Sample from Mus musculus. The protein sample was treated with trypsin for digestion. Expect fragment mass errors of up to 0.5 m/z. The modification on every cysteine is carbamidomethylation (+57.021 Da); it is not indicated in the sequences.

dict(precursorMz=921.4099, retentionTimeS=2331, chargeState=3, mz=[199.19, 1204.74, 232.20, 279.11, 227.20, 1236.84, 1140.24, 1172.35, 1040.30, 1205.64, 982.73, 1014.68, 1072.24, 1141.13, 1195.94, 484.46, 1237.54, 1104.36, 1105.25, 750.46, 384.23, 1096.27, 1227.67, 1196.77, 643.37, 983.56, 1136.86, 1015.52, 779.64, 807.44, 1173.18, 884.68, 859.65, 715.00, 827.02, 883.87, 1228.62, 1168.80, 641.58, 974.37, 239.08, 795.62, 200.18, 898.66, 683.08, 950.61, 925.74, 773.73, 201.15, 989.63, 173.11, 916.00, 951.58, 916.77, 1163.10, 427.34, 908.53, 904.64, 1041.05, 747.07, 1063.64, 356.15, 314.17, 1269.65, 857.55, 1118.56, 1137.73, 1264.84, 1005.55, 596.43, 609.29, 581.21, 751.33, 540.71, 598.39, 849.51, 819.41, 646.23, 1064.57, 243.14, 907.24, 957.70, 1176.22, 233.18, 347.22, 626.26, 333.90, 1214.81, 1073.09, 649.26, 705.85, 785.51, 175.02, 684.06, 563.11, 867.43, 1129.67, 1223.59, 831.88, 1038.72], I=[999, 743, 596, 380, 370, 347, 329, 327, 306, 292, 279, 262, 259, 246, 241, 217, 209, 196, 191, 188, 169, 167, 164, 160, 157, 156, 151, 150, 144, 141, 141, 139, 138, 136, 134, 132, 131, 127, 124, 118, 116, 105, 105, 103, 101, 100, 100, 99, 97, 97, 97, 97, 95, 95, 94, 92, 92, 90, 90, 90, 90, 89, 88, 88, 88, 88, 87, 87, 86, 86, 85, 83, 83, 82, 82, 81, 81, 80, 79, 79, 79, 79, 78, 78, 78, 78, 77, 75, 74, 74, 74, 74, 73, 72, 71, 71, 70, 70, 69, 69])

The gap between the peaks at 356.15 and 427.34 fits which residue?
Difference 71.19, in line with alanine (A) (residue mass 71.04).

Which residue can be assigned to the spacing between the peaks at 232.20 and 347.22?
Subtraction gives 115.02, which matches the residue mass of aspartate (D) (115.03).

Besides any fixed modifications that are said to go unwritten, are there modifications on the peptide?
Yes, it has oxidation on M8 and oxidation on M12.

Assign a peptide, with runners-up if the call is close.
1) LIEAEDNM[Oxidation]NCQM[Oxidation]SNITVTYRDGR - 99%

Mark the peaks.
a(2) 199.19, y(2) 232.20, b(2) 227.20, b(18)-H2O^2+ 1040.30, y(8)^2+ 484.46, y(18)^2+ 1104.36, y(12)^2+ 715.00, y(19)^2+ 1168.80, y(11)^2+ 641.58, b(15)^2+ 898.66, y(16)^2+ or b(17)-H2O^2+ 989.63, y(15)^2+ 916.00, b(4) 427.34, b(3) 356.15, y(3) 347.22, y(5)^2+ 333.90, y(5)-NH3 649.26, y(12)-H2O^2+ 705.85, b(7) 785.51, y(1) 175.02

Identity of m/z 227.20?
m/z 227.20 = b(2); the first 2 residues (LI), charge 1+.